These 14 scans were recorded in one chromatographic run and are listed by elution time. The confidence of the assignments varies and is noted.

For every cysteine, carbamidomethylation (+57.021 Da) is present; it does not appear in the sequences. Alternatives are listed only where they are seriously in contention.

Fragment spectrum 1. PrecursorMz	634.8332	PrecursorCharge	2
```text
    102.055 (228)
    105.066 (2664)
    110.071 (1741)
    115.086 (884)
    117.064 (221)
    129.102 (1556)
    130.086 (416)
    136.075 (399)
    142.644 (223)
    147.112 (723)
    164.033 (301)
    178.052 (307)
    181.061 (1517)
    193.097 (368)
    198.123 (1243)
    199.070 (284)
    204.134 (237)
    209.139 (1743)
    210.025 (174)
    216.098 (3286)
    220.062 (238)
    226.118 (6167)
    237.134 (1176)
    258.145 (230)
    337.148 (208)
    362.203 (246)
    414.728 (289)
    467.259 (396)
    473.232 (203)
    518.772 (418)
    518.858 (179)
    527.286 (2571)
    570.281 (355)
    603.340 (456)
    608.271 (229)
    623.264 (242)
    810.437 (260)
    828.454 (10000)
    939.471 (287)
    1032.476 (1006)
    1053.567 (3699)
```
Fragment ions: {"y1 +K": 147.112, "y3 +SQ": 362.203, "y5 +LQ": 603.340, "y7 +PQ": 828.454, "y7++": 414.728, "y9 +PQ": 1053.567, "y9++": 527.286, "b2 +SQ": 216.098, "y1-H2O": 129.102, "y1-NH3": 130.086, "y2-NH3": 258.145, "y4-NH3": 473.232, "y7-H2O": 810.437, "y9-NH3++": 518.772, "b2-NH3": 199.070, "int. QP-CO": 198.123, "int. QP": 226.118, "int. QPQL": 467.259}
What it could be:
#1 SQPQPQLQSQK 85%
#2 something else 15%
Formula: C53H89N17O19
Precursor mass error: -0.2 ppm
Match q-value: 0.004
Protein: Poly [ADP-ribose] polymerase (DDB_G0286613, Q54LJ4)
Protein positions: 2326-2336
Residues whose order the peaks leave open: S1-Q2, P3-Q4, P5-Q6, L7-Q8, S9-Q10

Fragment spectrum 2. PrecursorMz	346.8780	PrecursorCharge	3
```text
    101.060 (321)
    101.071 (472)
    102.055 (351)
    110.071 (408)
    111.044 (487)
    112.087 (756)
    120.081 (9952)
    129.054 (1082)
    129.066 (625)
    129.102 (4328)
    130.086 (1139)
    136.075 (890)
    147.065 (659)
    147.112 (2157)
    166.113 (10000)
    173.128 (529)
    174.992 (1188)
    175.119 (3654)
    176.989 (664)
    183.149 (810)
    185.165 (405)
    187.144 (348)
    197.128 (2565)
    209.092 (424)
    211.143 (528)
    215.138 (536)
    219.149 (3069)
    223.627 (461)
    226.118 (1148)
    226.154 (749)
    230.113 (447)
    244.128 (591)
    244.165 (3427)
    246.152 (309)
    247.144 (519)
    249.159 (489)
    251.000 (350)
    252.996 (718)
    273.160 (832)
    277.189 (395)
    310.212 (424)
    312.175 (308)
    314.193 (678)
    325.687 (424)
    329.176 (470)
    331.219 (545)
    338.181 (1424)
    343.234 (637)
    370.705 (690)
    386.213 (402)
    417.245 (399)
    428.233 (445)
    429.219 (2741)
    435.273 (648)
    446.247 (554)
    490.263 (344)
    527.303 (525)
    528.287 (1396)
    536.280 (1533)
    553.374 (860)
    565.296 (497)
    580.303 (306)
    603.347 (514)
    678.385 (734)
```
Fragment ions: {"y1 +K": 147.112, "y2 +P": 244.165, "y3 +V": 343.234, "y5 +PI": 553.374, "y5++": 277.189, "y1-H2O": 129.102, "y1-NH3": 130.086, "y2-H2O": 226.154, "b5-H2O": 565.296, "b6-H2O": 678.385, "a1": 102.055, "a2": 215.138}
What it could be:
#1 EIDKPIVPK 75%
#2 something else 25%

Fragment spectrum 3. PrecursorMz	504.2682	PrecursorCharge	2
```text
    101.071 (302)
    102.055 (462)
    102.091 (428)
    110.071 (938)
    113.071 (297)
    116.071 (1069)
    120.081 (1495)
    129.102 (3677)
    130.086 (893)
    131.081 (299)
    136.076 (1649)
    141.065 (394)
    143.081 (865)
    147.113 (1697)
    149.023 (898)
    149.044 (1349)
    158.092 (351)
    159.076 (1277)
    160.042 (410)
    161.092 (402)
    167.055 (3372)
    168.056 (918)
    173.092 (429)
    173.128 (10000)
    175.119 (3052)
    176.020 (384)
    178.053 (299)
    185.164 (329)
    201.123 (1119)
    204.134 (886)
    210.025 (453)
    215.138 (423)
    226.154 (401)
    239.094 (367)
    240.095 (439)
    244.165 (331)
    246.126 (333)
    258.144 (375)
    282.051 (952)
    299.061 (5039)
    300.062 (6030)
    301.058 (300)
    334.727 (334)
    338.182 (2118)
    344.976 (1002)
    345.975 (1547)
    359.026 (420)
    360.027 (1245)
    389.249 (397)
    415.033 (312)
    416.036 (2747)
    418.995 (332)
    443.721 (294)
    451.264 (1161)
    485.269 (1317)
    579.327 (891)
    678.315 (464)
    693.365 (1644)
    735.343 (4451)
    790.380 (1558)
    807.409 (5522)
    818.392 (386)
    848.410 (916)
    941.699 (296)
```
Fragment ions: {"y1 +R": 175.119, "y2 +Y": 338.182, "y3 +L": 451.264, "y4 +Q": 579.327, "y5 +N": 693.365, "y6 +N": 807.409, "b2 +SL": 201.123, "y1-NH3": 158.092, "y6-NH3": 790.380, "a2": 173.128, "immonium Q": 101.071, "immonium Y": 136.076}
What it could be:
#1 SLNNQLYR 95%
Formula: C43H70N14O14
Precursor mass error: +2.2 ppm
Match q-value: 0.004
Protein: VASt domain-containing protein (DDB_G0272406, Q86AF6)
Protein positions: 902-909
Residues whose order the peaks leave open: S1-L2

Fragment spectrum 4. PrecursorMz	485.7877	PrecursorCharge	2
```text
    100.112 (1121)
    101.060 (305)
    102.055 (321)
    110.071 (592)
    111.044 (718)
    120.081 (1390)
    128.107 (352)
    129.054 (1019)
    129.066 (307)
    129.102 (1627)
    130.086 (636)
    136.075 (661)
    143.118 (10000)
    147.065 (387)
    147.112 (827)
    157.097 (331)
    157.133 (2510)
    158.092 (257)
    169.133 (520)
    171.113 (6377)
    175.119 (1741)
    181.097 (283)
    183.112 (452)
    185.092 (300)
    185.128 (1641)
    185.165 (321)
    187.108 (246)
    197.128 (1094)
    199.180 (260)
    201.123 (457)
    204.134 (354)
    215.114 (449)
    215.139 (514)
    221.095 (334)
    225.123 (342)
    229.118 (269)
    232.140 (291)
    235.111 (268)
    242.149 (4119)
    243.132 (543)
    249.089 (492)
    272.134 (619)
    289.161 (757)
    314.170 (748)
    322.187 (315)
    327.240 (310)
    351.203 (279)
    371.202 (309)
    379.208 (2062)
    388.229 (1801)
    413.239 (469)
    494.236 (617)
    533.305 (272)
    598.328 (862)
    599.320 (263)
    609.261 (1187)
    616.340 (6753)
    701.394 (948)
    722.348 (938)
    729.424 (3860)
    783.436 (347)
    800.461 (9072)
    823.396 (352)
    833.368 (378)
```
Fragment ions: {"y1 +R": 175.119, "y2 +N": 289.161, "y3 +V": 388.229, "y5 +EV": 616.340, "y6 +L": 729.424, "y7 +A": 800.461, "b2 +AV": 171.113, "b3 +A": 242.149, "y1-NH3": 158.092, "y2-NH3": 272.134, "y3-NH3": 371.202, "y5-H2O": 598.328, "y7-NH3": 783.436, "a2": 143.118, "int. AL-CO": 157.133, "int. AL": 185.128, "int. EV-CO": 201.123, "int. LE-CO": 215.139, "int. LE-H2O": 225.123, "int. EV": 229.118, "int. LE": 243.132, "int. ALE": 314.170, "int. VALE": 413.239, "immonium E": 102.055}
What it could be:
#1 AVALEVVNR 95%
Formula: C42H75N13O13
Precursor mass error: +0.1 ppm
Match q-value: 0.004
Protein: Ras GTPase-activating-like protein rgaA (rgaA, Q54K32)
Protein positions: 657-665
Residues whose order the peaks leave open: A1-V2, E5-V6

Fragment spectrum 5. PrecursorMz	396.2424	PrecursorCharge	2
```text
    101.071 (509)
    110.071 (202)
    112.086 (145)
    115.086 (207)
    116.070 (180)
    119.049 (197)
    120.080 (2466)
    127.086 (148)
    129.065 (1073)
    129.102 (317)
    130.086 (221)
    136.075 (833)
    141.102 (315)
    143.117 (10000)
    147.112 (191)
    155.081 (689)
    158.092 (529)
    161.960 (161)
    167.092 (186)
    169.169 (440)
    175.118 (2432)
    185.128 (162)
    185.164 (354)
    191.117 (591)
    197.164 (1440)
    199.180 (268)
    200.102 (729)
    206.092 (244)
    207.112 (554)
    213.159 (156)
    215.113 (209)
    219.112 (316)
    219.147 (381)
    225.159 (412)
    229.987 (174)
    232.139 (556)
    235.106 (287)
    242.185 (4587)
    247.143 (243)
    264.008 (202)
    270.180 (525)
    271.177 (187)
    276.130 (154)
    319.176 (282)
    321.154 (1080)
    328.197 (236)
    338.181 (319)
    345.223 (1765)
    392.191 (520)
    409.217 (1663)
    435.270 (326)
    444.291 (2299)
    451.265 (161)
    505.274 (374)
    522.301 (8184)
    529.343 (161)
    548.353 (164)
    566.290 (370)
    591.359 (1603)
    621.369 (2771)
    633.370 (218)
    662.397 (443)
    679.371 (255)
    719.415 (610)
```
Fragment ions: none
What it could be: no confident match

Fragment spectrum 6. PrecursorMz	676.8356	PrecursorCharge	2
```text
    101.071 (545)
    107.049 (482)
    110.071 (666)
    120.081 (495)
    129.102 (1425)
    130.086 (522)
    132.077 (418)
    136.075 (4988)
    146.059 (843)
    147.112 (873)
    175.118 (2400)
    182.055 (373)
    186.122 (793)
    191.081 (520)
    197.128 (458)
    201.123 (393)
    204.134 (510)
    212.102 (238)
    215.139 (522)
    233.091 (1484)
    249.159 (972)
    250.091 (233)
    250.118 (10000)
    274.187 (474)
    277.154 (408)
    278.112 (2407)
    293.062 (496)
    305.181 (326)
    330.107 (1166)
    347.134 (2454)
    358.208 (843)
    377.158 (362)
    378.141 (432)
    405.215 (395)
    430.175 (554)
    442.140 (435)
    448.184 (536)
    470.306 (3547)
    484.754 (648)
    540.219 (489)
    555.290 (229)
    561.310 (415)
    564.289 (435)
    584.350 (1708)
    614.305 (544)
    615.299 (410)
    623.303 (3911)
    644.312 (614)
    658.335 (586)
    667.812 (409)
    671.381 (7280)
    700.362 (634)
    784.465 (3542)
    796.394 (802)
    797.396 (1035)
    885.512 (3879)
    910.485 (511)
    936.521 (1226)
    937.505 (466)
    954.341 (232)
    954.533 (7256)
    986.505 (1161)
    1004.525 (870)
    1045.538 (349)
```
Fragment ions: none
What it could be: unidentified

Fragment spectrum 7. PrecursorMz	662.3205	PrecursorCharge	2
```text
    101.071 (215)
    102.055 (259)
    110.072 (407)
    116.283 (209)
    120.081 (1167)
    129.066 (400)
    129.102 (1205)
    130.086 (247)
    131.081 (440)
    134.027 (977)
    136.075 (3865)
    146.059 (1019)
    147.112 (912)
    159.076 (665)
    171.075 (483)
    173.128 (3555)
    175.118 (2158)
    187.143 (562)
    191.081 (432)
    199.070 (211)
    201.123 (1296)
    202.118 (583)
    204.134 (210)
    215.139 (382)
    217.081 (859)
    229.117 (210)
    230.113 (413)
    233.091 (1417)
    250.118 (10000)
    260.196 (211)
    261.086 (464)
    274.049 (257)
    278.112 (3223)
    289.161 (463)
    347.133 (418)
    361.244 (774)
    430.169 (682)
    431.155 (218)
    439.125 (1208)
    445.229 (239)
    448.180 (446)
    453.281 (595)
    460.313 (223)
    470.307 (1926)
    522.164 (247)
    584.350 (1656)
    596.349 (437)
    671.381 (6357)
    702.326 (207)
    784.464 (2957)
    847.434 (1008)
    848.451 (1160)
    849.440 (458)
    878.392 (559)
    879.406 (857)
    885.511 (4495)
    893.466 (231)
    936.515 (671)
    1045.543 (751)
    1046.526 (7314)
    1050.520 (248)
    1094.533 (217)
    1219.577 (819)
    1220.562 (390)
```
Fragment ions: none
What it could be: no confident match

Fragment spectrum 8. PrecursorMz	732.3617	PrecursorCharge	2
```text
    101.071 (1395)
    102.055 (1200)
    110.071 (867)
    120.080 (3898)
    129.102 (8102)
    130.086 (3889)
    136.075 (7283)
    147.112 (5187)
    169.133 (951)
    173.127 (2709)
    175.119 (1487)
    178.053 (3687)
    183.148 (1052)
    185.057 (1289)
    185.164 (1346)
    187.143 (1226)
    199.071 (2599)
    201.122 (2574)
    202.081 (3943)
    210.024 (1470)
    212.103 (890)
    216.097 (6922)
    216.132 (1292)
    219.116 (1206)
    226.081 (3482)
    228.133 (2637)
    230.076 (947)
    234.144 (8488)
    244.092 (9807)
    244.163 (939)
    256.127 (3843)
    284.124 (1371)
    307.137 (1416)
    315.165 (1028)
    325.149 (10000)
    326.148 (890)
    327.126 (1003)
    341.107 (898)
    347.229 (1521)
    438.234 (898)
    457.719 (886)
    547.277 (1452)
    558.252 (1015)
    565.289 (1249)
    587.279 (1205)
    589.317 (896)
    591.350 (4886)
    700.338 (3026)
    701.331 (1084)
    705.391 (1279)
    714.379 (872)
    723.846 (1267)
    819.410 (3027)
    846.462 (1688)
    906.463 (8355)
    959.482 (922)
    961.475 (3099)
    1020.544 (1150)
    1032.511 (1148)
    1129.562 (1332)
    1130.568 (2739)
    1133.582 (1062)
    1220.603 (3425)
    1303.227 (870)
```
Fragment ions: {"y1 +K": 147.112, "y2 +S": 234.144, "y3 +I": 347.229, "y5 +PF": 591.350, "y6 +N": 705.391, "y8 +SN": 906.463, "y10 +NL": 1133.582, "b2 +NE": 244.092, "b5 +SNL": 558.252, "y1-H2O": 129.102, "y1-NH3": 130.086, "y2-H2O": 216.132, "b2-H2O": 226.081, "a2": 216.097, "precursor-NH3++": 723.846, "int. SNL": 315.165, "immonium E": 102.055, "immonium F": 120.080}
What it could be:
#1 NESNLSNNPFISK 95%
Formula: C62H98N18O23
Precursor mass error: +2.5 ppm
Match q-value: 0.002
Protein: Kinase and exchange factor for Rac B (kxcB, Q54C71)
Protein positions: 412-424
Residues whose order the peaks leave open: N1-E2, N4-L5, S6-N7, P9-F10

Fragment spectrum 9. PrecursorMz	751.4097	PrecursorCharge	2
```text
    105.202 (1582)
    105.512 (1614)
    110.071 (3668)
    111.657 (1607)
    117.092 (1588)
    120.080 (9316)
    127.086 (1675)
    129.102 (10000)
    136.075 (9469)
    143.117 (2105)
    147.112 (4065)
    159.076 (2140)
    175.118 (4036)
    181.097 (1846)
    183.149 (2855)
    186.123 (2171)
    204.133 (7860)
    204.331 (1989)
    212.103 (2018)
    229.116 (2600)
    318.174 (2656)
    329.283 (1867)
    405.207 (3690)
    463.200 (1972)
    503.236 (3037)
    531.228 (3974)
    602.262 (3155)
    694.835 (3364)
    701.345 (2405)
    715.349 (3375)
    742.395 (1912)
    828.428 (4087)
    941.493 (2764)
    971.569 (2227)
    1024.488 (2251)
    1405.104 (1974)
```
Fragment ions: {"y1 +K": 147.112, "y2 +G": 204.133, "y4 +GG": 318.174, "y5 +S": 405.207, "y11": 971.569, "b5": 531.228, "b6 +A": 602.262, "b7 +L": 715.349, "b8 +L": 828.428, "y1-H2O": 129.102, "y2-H2O": 186.123, "a2": 181.097, "a5": 503.236, "precursor-H2O++": 742.395, "immonium H": 110.071}
What it could be:
#1 (pyro)-QPQGHALLIGVSGGGK 98%
Formula: C66H108N20O20
Precursor mass error: -0.0 ppm
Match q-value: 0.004
Protein: Dynein heavy chain, cytoplasmic (dhcA, P34036)
Protein positions: 3007-3022
Residues whose order the peaks leave open: Q1-H5, I9-V11

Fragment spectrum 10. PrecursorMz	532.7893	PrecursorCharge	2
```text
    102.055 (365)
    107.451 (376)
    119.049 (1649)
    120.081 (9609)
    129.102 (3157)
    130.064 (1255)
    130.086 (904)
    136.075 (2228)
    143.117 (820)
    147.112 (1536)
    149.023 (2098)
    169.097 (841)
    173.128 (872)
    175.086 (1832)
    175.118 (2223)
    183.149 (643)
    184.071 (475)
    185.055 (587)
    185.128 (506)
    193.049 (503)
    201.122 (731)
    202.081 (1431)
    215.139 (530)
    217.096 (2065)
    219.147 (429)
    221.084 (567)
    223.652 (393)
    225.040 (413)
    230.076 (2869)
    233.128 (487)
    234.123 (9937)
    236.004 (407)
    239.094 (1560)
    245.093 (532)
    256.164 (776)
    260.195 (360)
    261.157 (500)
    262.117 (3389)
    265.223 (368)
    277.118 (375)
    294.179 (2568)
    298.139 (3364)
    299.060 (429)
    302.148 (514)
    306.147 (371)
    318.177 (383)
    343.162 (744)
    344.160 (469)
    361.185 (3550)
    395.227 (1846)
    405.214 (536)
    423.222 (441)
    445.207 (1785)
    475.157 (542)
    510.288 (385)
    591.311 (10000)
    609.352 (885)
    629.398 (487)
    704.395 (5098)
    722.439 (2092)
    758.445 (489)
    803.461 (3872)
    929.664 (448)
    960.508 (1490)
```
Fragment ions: {"y1 +K": 147.112, "y2 +F": 294.179, "y3 +E": 423.222, "y5 +PA": 591.311, "y6 +L": 704.395, "y7 +V": 803.461, "b2 +NF": 262.117, "b3 +V": 361.185, "y1-H2O": 129.102, "y1-NH3": 130.086, "y3-H2O": 405.214, "b2-NH3": 245.093, "b3-NH3": 344.160, "a2": 234.123, "int. PA": 169.097, "int. EF": 277.118, "int. PAE": 298.139, "int. PAEF": 445.207, "immonium E": 102.055, "immonium F": 120.081}
What it could be:
#1 NFVLPAEFK 80%
#2 something else 20%

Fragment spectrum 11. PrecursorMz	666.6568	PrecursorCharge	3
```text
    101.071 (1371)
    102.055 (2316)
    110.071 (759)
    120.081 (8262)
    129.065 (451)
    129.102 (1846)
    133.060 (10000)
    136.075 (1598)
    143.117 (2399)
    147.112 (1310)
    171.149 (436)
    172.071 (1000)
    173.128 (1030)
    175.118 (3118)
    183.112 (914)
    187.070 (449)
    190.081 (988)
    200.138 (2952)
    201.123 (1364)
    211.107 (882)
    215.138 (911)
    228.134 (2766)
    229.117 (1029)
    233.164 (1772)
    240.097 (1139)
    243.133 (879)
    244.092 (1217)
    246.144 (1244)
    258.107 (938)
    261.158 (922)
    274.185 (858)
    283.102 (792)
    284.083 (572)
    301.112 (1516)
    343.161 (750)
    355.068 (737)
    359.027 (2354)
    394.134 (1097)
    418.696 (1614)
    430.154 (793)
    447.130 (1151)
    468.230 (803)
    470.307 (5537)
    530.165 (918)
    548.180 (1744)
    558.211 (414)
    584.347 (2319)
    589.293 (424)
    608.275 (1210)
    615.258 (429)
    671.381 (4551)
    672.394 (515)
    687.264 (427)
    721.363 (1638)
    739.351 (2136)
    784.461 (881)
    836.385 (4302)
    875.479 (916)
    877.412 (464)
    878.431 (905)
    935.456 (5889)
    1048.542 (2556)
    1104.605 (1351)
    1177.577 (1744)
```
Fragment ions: none
What it could be: no reliable match

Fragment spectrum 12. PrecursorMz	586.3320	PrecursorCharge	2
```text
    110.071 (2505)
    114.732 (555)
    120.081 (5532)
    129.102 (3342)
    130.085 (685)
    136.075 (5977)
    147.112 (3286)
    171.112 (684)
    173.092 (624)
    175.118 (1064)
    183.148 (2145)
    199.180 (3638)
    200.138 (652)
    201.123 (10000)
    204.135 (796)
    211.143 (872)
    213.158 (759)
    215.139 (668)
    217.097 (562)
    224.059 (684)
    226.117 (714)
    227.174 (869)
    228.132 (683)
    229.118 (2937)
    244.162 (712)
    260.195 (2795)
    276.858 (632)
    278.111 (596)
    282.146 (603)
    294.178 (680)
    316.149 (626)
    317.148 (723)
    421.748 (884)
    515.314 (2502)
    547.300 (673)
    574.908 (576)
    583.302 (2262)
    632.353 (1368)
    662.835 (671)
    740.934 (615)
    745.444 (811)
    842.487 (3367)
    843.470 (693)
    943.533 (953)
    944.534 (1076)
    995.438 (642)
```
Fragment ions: {"y1 +K": 147.112, "y2 +I": 260.195, "y6": 632.353, "y7 +L": 745.444, "y8 +P": 842.487, "y8++": 421.748, "y9 +T": 943.533, "b2 +DI": 229.118, "y1-H2O": 129.102, "y1-NH3": 130.085, "a2": 201.123, "int. PLSGLD": 583.302, "y9 13C": 944.534}
What it could be:
#1 DITPLSGLDIK 95%
Formula: C52H90N12O18
Precursor mass error: -0.1 ppm
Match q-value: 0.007
Protein: Uncharacterized protein (DDB_G0277053, Q550P1)
Protein positions: 307-317
Residues whose order the peaks leave open: D1-I2, S6-D9

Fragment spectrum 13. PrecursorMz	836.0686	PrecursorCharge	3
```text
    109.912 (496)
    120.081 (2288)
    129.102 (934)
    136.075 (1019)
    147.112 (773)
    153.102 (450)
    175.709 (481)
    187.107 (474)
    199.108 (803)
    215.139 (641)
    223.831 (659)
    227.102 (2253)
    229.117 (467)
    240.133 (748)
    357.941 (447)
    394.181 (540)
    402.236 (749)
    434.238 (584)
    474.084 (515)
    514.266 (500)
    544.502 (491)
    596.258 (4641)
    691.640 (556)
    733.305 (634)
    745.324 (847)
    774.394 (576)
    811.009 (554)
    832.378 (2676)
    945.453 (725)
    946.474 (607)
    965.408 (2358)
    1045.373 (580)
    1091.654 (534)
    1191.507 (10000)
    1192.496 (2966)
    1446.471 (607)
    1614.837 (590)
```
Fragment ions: {"y1 +K": 147.112, "y5": 745.324, "y7 +GY": 965.408, "y9 +PE": 1191.507, "y9++": 596.258, "b2 +LD": 229.117, "b6": 733.305, "b7 +V": 832.378, "b8 +L": 945.453, "y1-H2O": 129.102, "int. PE-CO": 199.108, "int. PE": 227.102, "immonium F": 120.081, "immonium Y": 136.075}
What it could be:
#1 LDFQDNVLIGSIPEGYCQFYK 90%
Formula: C115H168N26O35S
Precursor mass error: -1.9 ppm
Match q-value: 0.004
Protein: Glycoprotein 130 (gp130, Q95US4)
Protein positions: 380-400
Residues whose order the peaks leave open: L1-D2, F3-N6, I9-I12, P13-E14, G15-Y16, C17-Y20

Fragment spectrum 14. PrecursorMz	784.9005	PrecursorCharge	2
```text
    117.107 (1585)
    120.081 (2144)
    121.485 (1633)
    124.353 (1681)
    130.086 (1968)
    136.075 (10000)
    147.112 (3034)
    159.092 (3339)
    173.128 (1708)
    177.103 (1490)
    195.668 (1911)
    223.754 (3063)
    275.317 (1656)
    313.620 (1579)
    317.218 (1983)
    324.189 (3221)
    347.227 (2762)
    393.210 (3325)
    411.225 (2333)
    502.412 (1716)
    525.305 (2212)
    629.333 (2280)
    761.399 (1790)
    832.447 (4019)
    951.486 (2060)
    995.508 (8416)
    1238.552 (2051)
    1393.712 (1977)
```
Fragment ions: {"y1 +K": 147.112, "y3 +SL": 347.227, "y6 +DWI": 761.399, "y7 +A": 832.447, "y8 +Y": 995.508, "b3 +(pyro)-QVL": 324.189, "b4 +S": 411.225, "y1-NH3": 130.086, "b4-H2O": 393.210, "immonium Y": 136.075, "immonium W": 159.092}
What it could be:
#1 (pyro)-QVLSYYADWISLK 75%
#2 something else 25%

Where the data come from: The study's record names Dictyostelium discoideum and Salmonella enterica subsp. enterica serovar Typhimurium str. 14028S. Sample details: fraction: gel slice 3. Enzyme: trypsin. Fragmentation: HCD; instrument: Q Exactive.